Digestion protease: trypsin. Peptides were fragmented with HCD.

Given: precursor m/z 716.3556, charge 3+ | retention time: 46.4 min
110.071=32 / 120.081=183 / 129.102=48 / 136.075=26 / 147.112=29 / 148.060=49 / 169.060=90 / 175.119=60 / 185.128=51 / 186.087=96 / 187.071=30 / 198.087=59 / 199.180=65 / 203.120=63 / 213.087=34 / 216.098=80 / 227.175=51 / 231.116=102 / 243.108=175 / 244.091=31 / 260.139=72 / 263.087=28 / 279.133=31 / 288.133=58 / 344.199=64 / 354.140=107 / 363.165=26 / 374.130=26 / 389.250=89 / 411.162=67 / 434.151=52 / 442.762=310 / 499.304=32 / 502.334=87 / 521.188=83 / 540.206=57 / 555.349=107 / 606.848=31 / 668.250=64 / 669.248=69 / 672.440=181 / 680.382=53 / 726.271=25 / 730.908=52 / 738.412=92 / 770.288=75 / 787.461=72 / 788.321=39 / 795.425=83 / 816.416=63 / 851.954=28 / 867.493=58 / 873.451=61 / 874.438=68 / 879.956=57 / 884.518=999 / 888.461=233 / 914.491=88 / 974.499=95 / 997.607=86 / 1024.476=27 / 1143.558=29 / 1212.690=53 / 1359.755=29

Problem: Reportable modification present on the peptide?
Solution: None to report.

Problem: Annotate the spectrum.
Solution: 147.112 y1 +K, 389.250 y3 +NK, 502.334 y4 +L, 672.440 y6 +GI, 787.461 y7 +D, 884.518 y8 +P, 442.762 y8^2, 997.607 y9 +I, 499.304 y9^2, 1212.690 y11 +SQ, 606.848 y11^2, 1359.755 y12 +F, 680.382 y12^2, 730.908 y13^2 +T, 795.425 y14^2 +E, 888.461 y16^2 +GE, 187.071 b2 +EG, 244.091 b3 +G, 129.102 y1-H2O, 867.493 y8-NH3, 879.956 y16-NH3^2, 169.060 b2-H2O, 354.140 b4-H2O, 411.162 b5-H2O, 540.206 b6-H2O, 669.248 b7-H2O, 770.288 b8-H2O, 216.098 a3, 186.087 int GQ, 199.180 int IL-CO, 213.087 int PD, 227.175 int IL, 243.108 int GGQ, 363.165 int FSQ, 120.081 immonium F

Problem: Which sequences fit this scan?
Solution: EGGQGEETFSQIPDGILNKK
Certainty: very strong
Other candidates: none

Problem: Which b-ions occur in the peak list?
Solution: b2 and b3.

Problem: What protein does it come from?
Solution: Zinc finger protein 627 (ZNF627, Q7L945), residues 75 to 94.